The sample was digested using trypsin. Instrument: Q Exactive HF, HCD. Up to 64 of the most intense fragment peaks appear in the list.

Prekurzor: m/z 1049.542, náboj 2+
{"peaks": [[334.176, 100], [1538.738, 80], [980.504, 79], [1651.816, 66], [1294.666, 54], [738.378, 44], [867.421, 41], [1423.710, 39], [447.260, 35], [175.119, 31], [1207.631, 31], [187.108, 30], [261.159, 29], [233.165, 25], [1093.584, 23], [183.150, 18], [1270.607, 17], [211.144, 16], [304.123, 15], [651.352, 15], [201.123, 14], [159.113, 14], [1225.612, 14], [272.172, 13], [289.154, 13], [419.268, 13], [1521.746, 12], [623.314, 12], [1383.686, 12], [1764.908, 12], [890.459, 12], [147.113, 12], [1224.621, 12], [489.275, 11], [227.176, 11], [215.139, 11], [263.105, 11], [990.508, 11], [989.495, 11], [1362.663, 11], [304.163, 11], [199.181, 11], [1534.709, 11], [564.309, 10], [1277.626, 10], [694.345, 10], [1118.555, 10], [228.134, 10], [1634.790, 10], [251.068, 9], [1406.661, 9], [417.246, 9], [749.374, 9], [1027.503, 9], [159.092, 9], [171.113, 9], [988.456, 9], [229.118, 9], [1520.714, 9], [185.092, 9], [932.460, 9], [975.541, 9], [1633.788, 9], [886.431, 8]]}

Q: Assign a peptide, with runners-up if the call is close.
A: SVFILDESNILESSFLER
Est. probability: 0.99

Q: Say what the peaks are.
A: 334.176 is b3, 1538.738 is y13, 980.504 is y8, 1651.816 is y14, 1294.666 is y11, 738.378 is y6, 867.421 is y7, 1423.710 is y12, 447.260 is b4, 175.119 is y1, 1207.631 is y10, 187.108 is b2, 1093.584 is y9, 651.352 is y5, 201.123 is int(LD-CO), 159.113 is a2, 419.268 is a4, 1764.908 is y15, 227.176 is int(IL), 304.163 is y2, 199.181 is int(IL-CO), 564.309 is y4, 1277.626 is y11-NH3, 228.134 is int(NI), 1634.790 is y14-NH3, 417.246 is y3, 988.456 is b9-NH3, 229.118 is int(LD), 1520.714 is y13-H2O
Likely interfering peptide: IFVENLLNEFSVAPYSTR, charge 2, m/z 1050.05; its peaks: 261.159 is b2, 489.275 is b4, 623.314 is y5, 1270.607 is y11, 1383.686 is y12